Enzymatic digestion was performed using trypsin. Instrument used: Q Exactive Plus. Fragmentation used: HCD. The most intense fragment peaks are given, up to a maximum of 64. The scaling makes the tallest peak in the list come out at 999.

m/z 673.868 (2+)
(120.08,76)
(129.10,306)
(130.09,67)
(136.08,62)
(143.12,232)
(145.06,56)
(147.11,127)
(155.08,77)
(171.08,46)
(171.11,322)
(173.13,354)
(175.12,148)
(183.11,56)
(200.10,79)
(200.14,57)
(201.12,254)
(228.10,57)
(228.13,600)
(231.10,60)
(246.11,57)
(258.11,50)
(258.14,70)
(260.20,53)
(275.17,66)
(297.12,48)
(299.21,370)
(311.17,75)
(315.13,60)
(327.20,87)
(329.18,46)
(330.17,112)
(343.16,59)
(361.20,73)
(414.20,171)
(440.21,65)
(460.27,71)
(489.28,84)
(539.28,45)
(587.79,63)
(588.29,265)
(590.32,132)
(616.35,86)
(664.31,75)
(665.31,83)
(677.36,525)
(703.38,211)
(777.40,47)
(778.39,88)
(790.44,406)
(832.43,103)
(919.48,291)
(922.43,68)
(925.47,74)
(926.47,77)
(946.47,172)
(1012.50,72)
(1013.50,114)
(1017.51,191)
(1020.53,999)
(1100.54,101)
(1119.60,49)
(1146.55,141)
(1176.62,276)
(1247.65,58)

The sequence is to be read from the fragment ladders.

The precursor's neutral mass is 1345.721 Da, given m/z 673.868 and charge 2+.

y series (read from the C-terminus; start 19.018, water plus a proton):
y1 175.12: +156.10 = R
y 489.28: +314.16 = a gap, perhaps K + W
y 590.32: +101.04 = T
y 677.36: +87.04 = S
y 790.44: +113.08 = L/I
y 919.48: +129.04 = E
y 1020.53: +101.05 = T
y 1119.60: +99.07 = V
y 1176.62: +57.02 = G
y 1247.65: +71.03 = A
Step from the last y ion to MH+: 99.08 = V

Reading the b ions from the N-terminus, with a proton (1.007) as the start:
b2 171.11: +170.10 = a gap, perhaps A + V, or G + L/I
b3 228.13: +57.02 = G
b4 327.20: +99.07 = V

So far the sequence reads VAGVTELST[314.16 Da]R, with masses in place of the unread parts. Read L as L or I.

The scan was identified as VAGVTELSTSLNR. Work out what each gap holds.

Gap 314.16 -> SLN (314.159)
Total: 1345.720 Da calculated, 1345.721 Da from the precursor.

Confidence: 99%
Labelled peaks: {"1020.53": "y9", "228.13": "b3", "677.36": "y6", "790.44": "y7", "299.21": "a4", "173.13": "internal VT-CO", "171.11": "b2", "919.48": "y8", "1176.62": "y11", "201.12": "internal VT", "143.12": "a2", "175.12": "y1", "590.32": "y5", "330.17": "internal VTE", "327.20": "b4", "489.28": "y4", "258.14": "internal GVT", "231.10": "internal TE", "1247.65": "y12", "200.14": "a3", "183.11": "internal VT-H2O", "1119.60": "y10", "329.18": "internal AGVT", "539.28": "b6-H2O"}